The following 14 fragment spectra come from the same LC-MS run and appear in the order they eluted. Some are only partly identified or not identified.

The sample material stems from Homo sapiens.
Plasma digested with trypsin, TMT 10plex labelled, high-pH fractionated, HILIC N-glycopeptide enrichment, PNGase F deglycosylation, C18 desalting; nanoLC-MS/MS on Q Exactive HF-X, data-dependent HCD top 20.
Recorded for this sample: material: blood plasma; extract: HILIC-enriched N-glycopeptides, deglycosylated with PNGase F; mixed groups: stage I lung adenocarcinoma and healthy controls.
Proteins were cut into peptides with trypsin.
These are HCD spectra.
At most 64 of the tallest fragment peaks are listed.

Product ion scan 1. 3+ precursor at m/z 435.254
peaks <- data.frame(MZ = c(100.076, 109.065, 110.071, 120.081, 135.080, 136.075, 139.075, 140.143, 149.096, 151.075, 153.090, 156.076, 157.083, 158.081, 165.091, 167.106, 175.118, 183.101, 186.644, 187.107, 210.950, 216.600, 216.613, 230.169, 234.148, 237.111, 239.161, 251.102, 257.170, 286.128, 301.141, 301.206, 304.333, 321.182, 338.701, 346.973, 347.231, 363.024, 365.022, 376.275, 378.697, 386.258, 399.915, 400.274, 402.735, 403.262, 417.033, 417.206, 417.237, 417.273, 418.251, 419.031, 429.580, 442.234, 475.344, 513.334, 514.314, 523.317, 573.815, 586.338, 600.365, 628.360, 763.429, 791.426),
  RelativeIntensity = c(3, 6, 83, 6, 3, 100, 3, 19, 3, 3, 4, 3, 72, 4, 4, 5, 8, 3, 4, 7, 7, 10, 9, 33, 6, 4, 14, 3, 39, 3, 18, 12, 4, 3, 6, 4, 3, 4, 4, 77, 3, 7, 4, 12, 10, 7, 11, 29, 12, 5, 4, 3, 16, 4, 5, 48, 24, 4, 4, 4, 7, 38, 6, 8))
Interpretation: (+229.16)-AVNNYHK(+229.16)
P(correct): 98%
Modifications: a TMT 6/10/11-plex tag on the N-terminus and a TMT 6/10/11-plex tag on K7 | Elemental formula: C53[13C]8H96N14[15N]2O15 | Share of listed intensity explained: 58% | From protein: Apolipoprotein B-100 (APOB, P04114) | Peptide ends: one end was not made by the enzyme
Explained peaks: 110.07 [immonium H], 136.08 [immonium Y], 230.17 [tag ion], 257.17 [y2^2], 301.21 [b1], 338.70 [y3^2], 376.28 [y1], 400.27 [b2], 429.58 [precursor-17^3], 513.33 [y2], 514.31 [b3], 600.37 [a4], 628.36 [b4], 763.43 [a5], 791.43 [b5]

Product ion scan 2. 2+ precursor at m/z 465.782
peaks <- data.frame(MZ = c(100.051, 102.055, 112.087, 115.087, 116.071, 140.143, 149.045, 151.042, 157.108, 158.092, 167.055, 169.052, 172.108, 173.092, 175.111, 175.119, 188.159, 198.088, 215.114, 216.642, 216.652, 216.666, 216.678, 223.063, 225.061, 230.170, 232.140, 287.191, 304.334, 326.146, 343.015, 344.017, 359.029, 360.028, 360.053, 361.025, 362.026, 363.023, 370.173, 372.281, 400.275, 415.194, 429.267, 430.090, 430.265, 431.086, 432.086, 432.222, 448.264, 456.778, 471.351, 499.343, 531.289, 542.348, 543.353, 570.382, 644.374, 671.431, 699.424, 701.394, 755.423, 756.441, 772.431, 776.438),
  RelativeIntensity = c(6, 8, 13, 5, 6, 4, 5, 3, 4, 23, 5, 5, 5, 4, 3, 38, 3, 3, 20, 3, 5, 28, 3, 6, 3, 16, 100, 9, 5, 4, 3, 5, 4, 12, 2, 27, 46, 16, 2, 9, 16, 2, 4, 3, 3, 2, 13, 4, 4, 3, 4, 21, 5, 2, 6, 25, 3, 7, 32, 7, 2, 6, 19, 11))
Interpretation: (+229.16)-GIVAEGR
P(correct): 98%
Modifications: a TMT 6/10/11-plex tag on the N-terminus | Elemental formula: C37[13C]4H72N11[15N]O12 | Share of listed intensity explained: 55% | Peptide ends: one end was not made by the enzyme
Explained peaks: 102.06 [immonium E], 112.09 [immonium R-17], 157.11 [y1-18], 158.09 [y1-17], 175.12 [y1], 215.11 [y2-17], 230.17 [tag ion], 232.14 [y2], 287.19 [b1], 372.28 [a2], 400.28 [b2], 415.19 [y4-17], 432.22 [y4], 456.78 [precursor-18^2], 471.35 [a3], 499.34 [b3], 531.29 [y5], 570.38 [b4], 644.37 [y6], 671.43 [a5], 699.42 [b5], 756.44 [b6]

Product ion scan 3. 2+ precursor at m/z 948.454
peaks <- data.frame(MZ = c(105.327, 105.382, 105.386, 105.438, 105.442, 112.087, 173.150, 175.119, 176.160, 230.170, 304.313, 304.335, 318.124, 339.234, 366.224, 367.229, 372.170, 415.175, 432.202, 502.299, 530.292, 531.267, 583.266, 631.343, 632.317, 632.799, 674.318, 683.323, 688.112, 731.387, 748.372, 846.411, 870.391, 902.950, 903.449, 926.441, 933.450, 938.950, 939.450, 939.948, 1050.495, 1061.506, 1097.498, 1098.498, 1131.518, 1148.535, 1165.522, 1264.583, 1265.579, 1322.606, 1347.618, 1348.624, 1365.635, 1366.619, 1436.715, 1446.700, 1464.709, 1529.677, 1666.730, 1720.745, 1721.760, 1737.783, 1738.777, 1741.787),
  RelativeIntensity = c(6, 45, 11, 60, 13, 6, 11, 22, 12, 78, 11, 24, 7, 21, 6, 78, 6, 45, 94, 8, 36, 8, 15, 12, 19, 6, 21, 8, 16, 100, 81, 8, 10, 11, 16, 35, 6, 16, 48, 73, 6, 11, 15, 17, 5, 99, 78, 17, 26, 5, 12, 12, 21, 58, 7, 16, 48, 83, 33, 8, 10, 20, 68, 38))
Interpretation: (+229.16)-HYTN(+0.98)SSQDVTVPC(+57.02)R picked at isotope +2
P(correct): 90%
Modifications: a TMT 6/10/11-plex tag on the N-terminus, deamidation on N4 and carbamidomethylation on C13 | Elemental formula: C76[13C]4H125N22[15N]O28S | Share of listed intensity explained: 36%
Explained peaks: 112.09 [immonium R-17], 175.12 [y1], 230.17 [tag ion], 318.12 [y2-17], 339.23 [a1], 367.23 [b1], 415.18 [y3-17], 432.20 [y3], 502.30 [a2], 530.29 [b2], 531.27 [y4], 631.34 [b3], 632.32 [y5], 731.39 [y6], 846.41 [y7], 1061.51 [y9], 1131.52 [y10-17], 1148.54 [y10]

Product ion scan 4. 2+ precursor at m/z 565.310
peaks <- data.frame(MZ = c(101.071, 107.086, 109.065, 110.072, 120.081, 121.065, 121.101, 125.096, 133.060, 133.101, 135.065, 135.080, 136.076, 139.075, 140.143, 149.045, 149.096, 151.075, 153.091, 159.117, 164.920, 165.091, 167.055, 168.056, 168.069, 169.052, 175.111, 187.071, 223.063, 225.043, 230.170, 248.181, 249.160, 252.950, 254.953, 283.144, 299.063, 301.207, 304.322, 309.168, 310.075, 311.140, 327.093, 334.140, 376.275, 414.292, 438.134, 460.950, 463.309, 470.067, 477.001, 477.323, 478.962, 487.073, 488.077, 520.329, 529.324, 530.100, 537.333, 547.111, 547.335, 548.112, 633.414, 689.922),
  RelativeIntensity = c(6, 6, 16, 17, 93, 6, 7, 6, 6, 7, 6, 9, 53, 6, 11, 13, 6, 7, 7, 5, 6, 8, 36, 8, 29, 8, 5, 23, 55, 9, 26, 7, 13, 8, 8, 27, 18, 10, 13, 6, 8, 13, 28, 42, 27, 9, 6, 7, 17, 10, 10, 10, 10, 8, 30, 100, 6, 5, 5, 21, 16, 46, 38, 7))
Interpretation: GEFYIGSK(+229.16)
P(correct): 99%
Modifications: a TMT 6/10/11-plex tag on K8 | Elemental formula: C50[13C]4H81N10[15N]O15 | Share of listed intensity explained: 38% | From protein: Ceruloplasmin (CP, P00450)
Explained peaks: 120.08 [immonium F], 136.08 [immonium Y], 187.07 [b2], 230.17 [tag ion], 334.14 [b3], 376.28 [y1], 463.31 [y2], 520.33 [y3], 633.41 [y4]

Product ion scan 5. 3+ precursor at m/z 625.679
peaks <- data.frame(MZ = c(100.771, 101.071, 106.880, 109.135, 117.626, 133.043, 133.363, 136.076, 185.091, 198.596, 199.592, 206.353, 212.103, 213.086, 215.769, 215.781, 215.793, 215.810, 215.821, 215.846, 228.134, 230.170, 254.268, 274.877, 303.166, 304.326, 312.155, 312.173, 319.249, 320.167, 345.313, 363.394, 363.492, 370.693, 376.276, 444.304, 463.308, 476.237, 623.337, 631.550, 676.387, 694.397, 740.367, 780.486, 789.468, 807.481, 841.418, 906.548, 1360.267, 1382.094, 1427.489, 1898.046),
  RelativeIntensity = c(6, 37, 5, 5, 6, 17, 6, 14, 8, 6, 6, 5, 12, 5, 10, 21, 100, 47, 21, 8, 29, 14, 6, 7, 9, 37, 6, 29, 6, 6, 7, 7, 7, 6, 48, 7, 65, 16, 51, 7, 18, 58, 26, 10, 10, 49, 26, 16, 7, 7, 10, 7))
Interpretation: (+229.16)-ITYSIVQTN(+0.98)C(+57.02)SK(+229.16) picked at isotope +2
P(correct): 80%
Next best: (+229.16)-ITYSIVQ(+0.98)TNC(+57.02)SK(+229.16) picked at isotope +2 (prob. 10%)
From protein: Kininogen-1 (KNG1, P01042)
Explained peaks for the leading candidate: 101.07 [immonium Q], 133.04 [immonium C(cam)], 136.08 [immonium Y], 230.17 [tag ion], 303.17 [y3-18^2], 312.17 [y3^2], 376.28 [y1], 444.30 [b2], 463.31 [y2], 623.34 [y3], 676.39 [b4-18], 694.40 [b4], 789.47 [b5-18], 807.48 [b5], 906.55 [b6]

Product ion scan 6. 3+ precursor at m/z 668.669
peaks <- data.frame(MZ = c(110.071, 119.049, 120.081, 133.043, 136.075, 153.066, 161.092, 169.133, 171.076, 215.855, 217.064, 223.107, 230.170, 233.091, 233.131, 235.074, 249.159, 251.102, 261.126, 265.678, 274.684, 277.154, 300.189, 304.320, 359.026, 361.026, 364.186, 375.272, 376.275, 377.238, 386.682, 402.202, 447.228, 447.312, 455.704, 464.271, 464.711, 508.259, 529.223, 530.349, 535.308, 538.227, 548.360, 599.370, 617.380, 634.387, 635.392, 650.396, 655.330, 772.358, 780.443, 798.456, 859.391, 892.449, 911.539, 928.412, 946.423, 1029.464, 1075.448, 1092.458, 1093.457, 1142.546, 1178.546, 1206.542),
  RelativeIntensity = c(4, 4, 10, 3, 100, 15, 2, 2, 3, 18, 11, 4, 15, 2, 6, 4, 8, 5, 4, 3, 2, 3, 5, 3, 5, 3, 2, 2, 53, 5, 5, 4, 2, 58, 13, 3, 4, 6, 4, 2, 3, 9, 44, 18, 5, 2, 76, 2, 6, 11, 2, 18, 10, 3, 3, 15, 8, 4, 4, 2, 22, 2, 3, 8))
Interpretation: (+229.16)-YDFN(+0.98)SSM(+15.99)LYSTAK(+229.16) picked at isotope +2
P(correct): 85%
Modifications: a TMT 6/10/11-plex tag on the N-terminus, deamidation on N4, oxidation on M7 and a TMT 6/10/11-plex tag on K13 | Elemental formula: C84[13C]8H138N16[15N]2O29S | Share of listed intensity explained: 66% | From protein: Apolipoprotein B-100 (APOB, P04114)
Explained peaks: 120.08 [immonium F], 136.08 [immonium Y], 217.06 [int SM(+15.99)-18], 223.11 [int YS-28], 230.17 [tag ion], 233.09 [int YS-18], 233.13 [int M(+15.99)L-28], 235.07 [int SM(+15.99)], 249.16 [int LY-28], 251.10 [int YS], 261.13 [int M(+15.99)L], 265.68 [y3-18^2], 274.68 [y3^2], 277.15 [int LY], 364.19 [int LYS], 376.28 [y1], 447.31 [y2], 508.26 [b2], 530.35 [y3-18], 548.36 [y3], 617.38 [y4-18], 635.39 [y4], 655.33 [b3], 780.44 [y5-18], 798.46 [y5], 911.54 [y6]

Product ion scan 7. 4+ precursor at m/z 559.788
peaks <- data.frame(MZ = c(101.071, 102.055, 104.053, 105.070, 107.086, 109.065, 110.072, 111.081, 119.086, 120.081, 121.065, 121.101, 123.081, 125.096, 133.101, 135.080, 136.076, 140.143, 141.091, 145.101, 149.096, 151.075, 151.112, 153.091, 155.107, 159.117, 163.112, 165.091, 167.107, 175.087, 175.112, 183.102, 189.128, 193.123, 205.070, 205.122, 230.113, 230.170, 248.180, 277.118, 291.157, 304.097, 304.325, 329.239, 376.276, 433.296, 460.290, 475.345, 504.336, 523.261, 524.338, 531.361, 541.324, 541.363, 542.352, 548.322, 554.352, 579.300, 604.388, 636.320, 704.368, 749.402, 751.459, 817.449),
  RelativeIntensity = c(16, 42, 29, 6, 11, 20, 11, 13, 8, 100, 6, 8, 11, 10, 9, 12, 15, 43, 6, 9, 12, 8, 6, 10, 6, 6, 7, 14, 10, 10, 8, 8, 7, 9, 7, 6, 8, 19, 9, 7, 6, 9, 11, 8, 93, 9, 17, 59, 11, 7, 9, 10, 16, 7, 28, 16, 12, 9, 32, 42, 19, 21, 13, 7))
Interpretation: (+229.16)-FSDGLESN(+0.98)SSTQFEVK(+229.16) picked at isotope +2
P(correct): 70%
Next best: (+229.16)-FSDGLESNSSTQ(+0.98)FEVK(+229.16) picked at isotope +2 (prob. 15%)
Explained peaks for the leading candidate: 101.07 [immonium Q], 102.06 [immonium E], 120.08 [immonium F], 230.17 [tag ion], 376.28 [y1], 475.35 [y2], 579.30 [b3], 604.39 [y3], 636.32 [b4], 749.40 [b5], 751.46 [y4]

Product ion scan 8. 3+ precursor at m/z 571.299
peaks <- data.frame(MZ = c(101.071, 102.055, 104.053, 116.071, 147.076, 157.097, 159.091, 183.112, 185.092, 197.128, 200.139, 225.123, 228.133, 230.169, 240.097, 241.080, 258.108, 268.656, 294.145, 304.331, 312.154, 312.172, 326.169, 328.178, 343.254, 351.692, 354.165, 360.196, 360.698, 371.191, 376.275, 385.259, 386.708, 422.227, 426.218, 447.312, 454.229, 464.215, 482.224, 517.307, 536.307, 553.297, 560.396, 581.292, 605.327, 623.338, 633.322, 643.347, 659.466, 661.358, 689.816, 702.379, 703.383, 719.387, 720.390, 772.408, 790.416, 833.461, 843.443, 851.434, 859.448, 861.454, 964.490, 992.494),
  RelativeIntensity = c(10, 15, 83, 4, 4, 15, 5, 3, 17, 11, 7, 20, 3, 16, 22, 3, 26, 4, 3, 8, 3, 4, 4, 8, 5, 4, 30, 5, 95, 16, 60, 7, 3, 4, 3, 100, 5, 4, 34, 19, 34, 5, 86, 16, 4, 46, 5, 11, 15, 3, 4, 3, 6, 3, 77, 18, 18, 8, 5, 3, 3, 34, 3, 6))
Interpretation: (+229.16)-LGN(+0.98)WSAMPSC(+57.02)K(+229.16) picked at isotope +2
P(correct): 90%
Modifications: a TMT 6/10/11-plex tag on the N-terminus, deamidation on N3, carbamidomethylation on C10 and a TMT 6/10/11-plex tag on K11 | Elemental formula: C69[13C]8H122N16[15N]2O21S2 | Share of listed intensity explained: 41% | From protein: Beta-2-glycoprotein 1 (APOH, P02749)
Explained peaks: 104.05 [immonium M], 159.09 [immonium W], 230.17 [tag ion], 268.66 [y2^2], 312.17 [y3^2], 343.25 [b1], 351.69 [y4-18^2], 360.70 [y4^2], 376.28 [y1], 426.22 [y5^2], 536.31 [y2], 605.33 [y3-18], 623.34 [y3], 702.38 [y4-18], 703.38 [y4-18 M+1], 720.39 [y4], 851.43 [y5], 859.45 [b6]

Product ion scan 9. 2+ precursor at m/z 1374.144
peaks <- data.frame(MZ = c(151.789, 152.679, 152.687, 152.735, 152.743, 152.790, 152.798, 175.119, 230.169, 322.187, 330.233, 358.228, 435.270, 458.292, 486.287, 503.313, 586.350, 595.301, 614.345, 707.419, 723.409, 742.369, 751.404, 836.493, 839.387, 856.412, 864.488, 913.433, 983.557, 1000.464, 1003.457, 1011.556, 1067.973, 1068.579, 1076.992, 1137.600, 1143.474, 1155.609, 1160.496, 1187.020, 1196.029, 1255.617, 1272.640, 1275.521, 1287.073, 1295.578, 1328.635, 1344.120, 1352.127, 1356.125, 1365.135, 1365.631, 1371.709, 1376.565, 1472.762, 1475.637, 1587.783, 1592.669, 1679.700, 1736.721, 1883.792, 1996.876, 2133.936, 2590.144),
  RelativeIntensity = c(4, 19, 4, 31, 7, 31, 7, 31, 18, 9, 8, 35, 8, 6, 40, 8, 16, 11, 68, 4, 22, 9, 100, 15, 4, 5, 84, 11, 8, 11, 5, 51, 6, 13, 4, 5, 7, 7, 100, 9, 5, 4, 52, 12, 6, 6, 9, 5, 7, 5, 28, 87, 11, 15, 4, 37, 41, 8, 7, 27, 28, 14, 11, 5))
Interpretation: (+229.16)-QQQHLFGSN(+0.98)VTDC(+57.02)SGNFC(+57.02)LFR picked at isotope +2
P(correct): 80%
Next best: (+229.16)-QQQHLFGSNVTDC(+57.02)SGNFC(+57.02)LFR picked at isotope +3 (prob. 10%)
The extra dalton could be deamidation or an isotope peak.
From protein: Serotransferrin (TF, P02787)
Explained peaks for the leading candidate: 175.12 [y1], 230.17 [tag ion], 322.19 [y2], 330.23 [a1], 358.23 [b1], 435.27 [y3], 458.29 [a2], 486.29 [b2], 586.35 [a3], 595.30 [y4], 614.35 [b3], 723.41 [a4], 742.37 [y5], 751.40 [b4], 836.49 [a5], 839.39 [y6-17], 856.41 [y6], 864.49 [b5], 913.43 [y7], 983.56 [a6], 1000.46 [y8], 1011.56 [b6], 1068.58 [b7], 1137.60 [b8-18], 1143.47 [y9-17], 1155.61 [b8], 1160.50 [y9], 1275.52 [y10], 1376.57 [y11], 1475.64 [y12], 2133.94 [b17-17]

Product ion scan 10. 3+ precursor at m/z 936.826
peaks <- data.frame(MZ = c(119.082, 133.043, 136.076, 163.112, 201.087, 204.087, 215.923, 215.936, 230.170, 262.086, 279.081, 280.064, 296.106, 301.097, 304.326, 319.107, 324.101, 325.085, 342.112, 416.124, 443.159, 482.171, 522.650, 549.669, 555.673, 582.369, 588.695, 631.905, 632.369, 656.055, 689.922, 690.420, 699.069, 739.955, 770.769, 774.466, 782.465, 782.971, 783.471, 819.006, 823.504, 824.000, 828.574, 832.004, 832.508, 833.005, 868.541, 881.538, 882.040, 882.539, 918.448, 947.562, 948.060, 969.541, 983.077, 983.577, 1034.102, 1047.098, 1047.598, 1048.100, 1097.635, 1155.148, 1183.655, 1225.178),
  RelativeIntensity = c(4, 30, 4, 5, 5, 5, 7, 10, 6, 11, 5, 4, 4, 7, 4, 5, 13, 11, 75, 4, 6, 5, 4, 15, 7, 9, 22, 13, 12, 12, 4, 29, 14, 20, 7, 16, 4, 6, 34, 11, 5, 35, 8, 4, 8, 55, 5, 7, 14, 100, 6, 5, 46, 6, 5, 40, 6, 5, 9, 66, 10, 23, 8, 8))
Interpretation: (+229.16)-LAGK(+229.16)PTHINVSVVM(+15.99)AEADGTC(+57.02)Y picked at isotope +1
P(correct): 35%
Next best: (+229.16)-LAGK(+229.16)PTHIN(+0.98)VSVVM(+15.99)AEADGTC(+57.02)Y (prob. 25%)
The extra dalton could be deamidation or an isotope peak.
Explained peaks for the leading candidate: 133.04 [immonium C(cam)], 136.08 [immonium Y], 230.17 [tag ion], 324.10 [y2-18], 342.11 [y2], 443.16 [y3], 482.17 [y4-18], 582.37 [b7^2], 828.57 [b4], 1225.18 [b20-17^2]

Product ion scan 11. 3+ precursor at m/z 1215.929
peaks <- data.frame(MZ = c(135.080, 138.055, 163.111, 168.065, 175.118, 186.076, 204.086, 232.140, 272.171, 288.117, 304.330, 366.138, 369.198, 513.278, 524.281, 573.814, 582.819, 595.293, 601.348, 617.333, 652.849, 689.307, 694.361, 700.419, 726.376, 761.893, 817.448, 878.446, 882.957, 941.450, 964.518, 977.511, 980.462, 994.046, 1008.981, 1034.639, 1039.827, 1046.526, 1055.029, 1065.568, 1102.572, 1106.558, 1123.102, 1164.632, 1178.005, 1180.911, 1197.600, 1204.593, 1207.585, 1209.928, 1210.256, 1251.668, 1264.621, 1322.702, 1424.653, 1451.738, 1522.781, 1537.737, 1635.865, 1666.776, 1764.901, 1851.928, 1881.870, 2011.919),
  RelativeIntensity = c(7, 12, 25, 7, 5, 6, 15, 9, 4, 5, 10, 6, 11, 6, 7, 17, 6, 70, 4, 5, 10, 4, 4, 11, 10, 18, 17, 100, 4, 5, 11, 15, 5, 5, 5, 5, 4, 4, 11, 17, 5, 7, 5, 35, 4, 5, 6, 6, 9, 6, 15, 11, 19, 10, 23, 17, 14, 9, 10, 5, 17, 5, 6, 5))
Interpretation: (+229.16)-SLGNVN(+0.98)FTVSAEALESQELC(+57.02)GTEVPSVPEHGR picked at isotope +2
P(correct): 80%
Next best: (+229.16)-SLGNVNFTVSAEALESQELC(+57.02)GTEVPSVPEHGR picked at isotope +3 (prob. 10%)
The extra dalton could be deamidation or an isotope peak.
From protein: Alpha-2-macroglobulin (A2M, P01023)
Explained peaks for the leading candidate: 175.12 [y1], 232.14 [y2], 288.12 [int SAE], 369.20 [y3], 595.29 [y5], 601.35 [b4], 694.36 [y6], 700.42 [b5], 878.45 [y8], 941.45 [y17^2], 977.51 [y9], 1046.53 [b8-17], 1106.56 [y10], 1264.62 [y12], 1424.65 [y13], 1537.74 [y14], 1666.78 [y15], 1881.87 [y17]

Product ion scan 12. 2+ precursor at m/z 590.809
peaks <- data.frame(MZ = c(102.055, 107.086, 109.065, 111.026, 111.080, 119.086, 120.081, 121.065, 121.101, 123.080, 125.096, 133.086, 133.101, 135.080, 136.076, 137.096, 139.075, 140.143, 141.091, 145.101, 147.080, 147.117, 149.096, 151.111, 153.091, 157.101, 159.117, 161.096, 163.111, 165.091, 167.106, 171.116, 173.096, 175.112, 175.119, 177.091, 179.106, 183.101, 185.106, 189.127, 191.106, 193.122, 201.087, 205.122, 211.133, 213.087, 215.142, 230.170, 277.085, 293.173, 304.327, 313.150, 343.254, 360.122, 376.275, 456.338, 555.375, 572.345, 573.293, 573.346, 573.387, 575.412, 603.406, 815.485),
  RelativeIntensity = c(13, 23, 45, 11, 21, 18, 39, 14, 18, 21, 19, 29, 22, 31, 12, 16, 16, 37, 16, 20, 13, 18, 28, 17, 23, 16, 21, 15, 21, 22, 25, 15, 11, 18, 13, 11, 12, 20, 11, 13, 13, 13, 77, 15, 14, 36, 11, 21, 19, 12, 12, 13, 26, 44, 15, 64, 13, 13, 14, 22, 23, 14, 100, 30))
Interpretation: (+229.16)-LLFPDM(+15.99)EA
P(correct): 95%
Modifications: a TMT 6/10/11-plex tag on the N-terminus and oxidation on M6 | Elemental formula: C51[13C]4H86N9[15N]O16S | Share of listed intensity explained: 30% | From protein: Complement C1q subcomponent subunit B (C1QB, P02746) | Peptide ends: one end was not made by the enzyme
Explained peaks: 102.06 [immonium E], 120.08 [immonium F], 201.09 [y2-18], 230.17 [tag ion], 343.25 [b1], 360.12 [int PDM(+15.99)], 456.34 [b2], 575.41 [a3], 603.41 [b3], 815.49 [b5]

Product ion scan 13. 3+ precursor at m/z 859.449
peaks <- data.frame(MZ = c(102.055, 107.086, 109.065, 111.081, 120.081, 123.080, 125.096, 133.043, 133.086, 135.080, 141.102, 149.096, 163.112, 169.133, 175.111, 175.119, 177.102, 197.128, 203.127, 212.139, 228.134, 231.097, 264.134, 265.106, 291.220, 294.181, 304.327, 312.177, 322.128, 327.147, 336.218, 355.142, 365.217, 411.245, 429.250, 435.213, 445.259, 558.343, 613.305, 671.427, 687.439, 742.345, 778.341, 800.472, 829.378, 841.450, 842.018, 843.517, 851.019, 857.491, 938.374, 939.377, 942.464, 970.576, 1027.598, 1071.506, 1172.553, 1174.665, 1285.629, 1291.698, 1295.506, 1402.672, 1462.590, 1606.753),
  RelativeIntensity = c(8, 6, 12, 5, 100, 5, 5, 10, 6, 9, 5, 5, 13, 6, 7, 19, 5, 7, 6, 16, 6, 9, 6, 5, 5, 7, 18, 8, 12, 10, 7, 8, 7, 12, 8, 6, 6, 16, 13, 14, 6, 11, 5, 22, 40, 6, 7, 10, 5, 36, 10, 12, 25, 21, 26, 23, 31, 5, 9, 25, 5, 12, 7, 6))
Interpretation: (+229.16)-SQILEGLGFN(+0.98)LTELSESDVHR picked at isotope +2
P(correct): 60%
Next best: (+229.16)-SQILEGLGFNLTELSESDVHR picked at isotope +3 (prob. 30%)
The extra dalton could be deamidation or an isotope peak.
From protein: Kallistatin (SERPINA4, P29622)
Explained peaks for the leading candidate: 102.06 [immonium E], 120.08 [immonium F], 175.12 [y1], 228.13 [int GLG], 231.10 [int TE], 312.18 [y2], 411.25 [y3], 445.26 [b2], 558.34 [b3], 613.31 [y5], 671.43 [b4], 742.35 [y6], 800.47 [b5], 829.38 [y7], 857.49 [b6], 942.46 [y8], 970.58 [b7], 1027.60 [b8], 1071.51 [y9], 1172.55 [y10], 1174.67 [b9], 1285.63 [y11]

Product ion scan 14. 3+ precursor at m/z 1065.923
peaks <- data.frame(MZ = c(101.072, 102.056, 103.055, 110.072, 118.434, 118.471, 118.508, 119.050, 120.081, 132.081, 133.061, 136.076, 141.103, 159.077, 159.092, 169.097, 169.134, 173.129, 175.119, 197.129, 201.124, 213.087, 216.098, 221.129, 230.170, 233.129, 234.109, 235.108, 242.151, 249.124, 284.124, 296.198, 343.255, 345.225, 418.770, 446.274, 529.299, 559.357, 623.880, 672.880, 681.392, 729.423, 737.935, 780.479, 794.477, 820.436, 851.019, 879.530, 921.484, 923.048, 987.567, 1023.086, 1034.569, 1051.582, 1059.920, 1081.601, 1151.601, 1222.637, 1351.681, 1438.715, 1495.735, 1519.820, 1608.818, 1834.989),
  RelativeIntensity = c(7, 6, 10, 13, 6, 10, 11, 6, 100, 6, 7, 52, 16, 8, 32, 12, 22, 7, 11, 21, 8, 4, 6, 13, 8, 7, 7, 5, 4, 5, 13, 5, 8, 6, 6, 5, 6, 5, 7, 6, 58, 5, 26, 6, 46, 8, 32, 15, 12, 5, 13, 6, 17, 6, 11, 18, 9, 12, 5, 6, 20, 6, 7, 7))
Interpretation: (+229.16)-LSLHRPALEDLLLGSEAN(+0.98)LTC(+57.02)TLTGLR picked at isotope +2
P(correct): 70%
Next best: (+229.16)-LSLHRPALEDLLLGSEANLTC(+57.02)TLTGLR picked at isotope +3 (prob. 20%)
The extra dalton could be deamidation or an isotope peak.
Explained peaks for the leading candidate: 102.06 [immonium E], 110.07 [immonium H], 175.12 [y1], 230.17 [tag ion], 343.26 [b1], 345.23 [y3], 418.77 [b5^2], 446.27 [y4], 559.36 [y5], 623.88 [b9^2], 672.88 [b10-17^2], 681.39 [b10^2], 729.42 [b11-17^2], 737.94 [b11^2], 794.48 [b12^2], 820.44 [y7], 851.02 [b13^2], 879.53 [b14^2], 921.48 [y8], 923.05 [b15^2], 987.57 [b16^2], 1023.09 [b17^2], 1034.57 [y9]